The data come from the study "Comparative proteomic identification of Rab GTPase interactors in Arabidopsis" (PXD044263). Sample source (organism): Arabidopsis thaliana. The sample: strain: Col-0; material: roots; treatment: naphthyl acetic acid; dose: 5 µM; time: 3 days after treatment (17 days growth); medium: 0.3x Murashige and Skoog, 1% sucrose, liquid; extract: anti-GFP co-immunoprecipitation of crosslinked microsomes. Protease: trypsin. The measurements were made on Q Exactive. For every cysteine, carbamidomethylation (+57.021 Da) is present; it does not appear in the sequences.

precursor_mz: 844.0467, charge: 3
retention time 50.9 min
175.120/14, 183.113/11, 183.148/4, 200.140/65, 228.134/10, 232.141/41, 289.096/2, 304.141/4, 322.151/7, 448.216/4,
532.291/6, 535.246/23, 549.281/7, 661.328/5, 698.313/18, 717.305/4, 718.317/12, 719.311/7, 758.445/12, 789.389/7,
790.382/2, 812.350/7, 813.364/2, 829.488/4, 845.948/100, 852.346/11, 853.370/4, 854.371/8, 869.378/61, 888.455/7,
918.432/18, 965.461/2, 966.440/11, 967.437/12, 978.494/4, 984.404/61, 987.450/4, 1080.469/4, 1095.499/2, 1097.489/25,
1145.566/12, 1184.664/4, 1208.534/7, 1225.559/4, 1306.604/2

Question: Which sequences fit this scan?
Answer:
  NLPSHPIEQECQLDGNYSTDGR	99%

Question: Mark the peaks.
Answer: 200.140 a2, 984.404 y9, 869.378 y8, 232.141 y2, 1097.489 y10, 535.246 y5, 698.313 y6, 175.120 y1, 1145.566 b10, 852.346 y8-NH3, 228.134 b2, 1208.534 y21++, 812.350 y7, 322.151 int PSH, 549.281 b5, 888.455 b8, 532.291 int PSHPI, 661.328 int PSHPIE, 448.216 y4, 304.141 int PSH-H2O, 1080.469 y10-NH3, 1225.559 y11, 289.096 int CQ

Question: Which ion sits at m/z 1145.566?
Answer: The peak at m/z 1145.566 is assigned to b10, which represents the first 10 residues (NLPSHPIEQE), charge 1+.

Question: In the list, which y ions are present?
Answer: y1, y2, y4, y5, y6, y7, y8, y9, y10, y11 and y21.

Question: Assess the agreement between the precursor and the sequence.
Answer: theoretical_mz=844.0470; error=-0.3 ppm.

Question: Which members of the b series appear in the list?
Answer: b2, b5, b8 and b10.